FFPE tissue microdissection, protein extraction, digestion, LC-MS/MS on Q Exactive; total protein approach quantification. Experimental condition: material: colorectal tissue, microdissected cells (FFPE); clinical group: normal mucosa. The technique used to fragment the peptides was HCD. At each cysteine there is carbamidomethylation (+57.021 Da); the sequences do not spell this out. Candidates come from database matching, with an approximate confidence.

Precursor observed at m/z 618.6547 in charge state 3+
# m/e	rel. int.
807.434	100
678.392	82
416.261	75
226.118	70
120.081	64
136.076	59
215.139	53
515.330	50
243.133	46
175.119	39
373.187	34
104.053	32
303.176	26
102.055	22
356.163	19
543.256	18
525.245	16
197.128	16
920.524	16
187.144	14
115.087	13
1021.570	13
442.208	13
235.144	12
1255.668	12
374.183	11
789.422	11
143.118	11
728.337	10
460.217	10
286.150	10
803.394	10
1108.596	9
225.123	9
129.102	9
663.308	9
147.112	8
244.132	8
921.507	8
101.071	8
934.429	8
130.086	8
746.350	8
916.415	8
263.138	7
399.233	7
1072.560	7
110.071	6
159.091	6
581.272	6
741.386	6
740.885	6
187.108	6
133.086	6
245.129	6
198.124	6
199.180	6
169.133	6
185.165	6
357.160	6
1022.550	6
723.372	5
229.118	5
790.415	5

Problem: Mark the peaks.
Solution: {"101.071": "imm Q", "102.055": "a1", "104.053": "imm M", "120.081": "imm F", "136.076": "imm Y", "175.119": "y1", "198.124": "int. PQ-28", "215.139": "a2", "225.123": "b2-18", "226.118": "int. PQ", "235.144": "int. YV-28", "243.133": "b2", "245.129": "int. LM", "263.138": "int. YV", "286.150": "y2-17", "303.176": "y2", "356.163": "b3-18", "357.160": "int. MPQ", "373.187": "int. PQF", "399.233": "y3-17", "416.261": "y3", "460.217": "int. PQFS", "515.330": "y4", "581.272": "b5-18", "678.392": "y5", "728.337": "b6-18", "740.885": "y12^2", "741.386": "y12^2 13C", "746.350": "b6", "789.422": "y6-18", "790.415": "y6-17", "807.434": "y6", "916.415": "b8-18", "920.524": "y7", "934.429": "b8", "1021.570": "y8", "1108.596": "y9", "1255.668": "y10"}

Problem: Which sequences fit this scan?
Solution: ELMPQFSTIEYVIQR [secure, 99%]

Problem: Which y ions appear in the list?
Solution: y1, y2, y3, y4, y5, y6, y7, y8, y9, y10 and y12.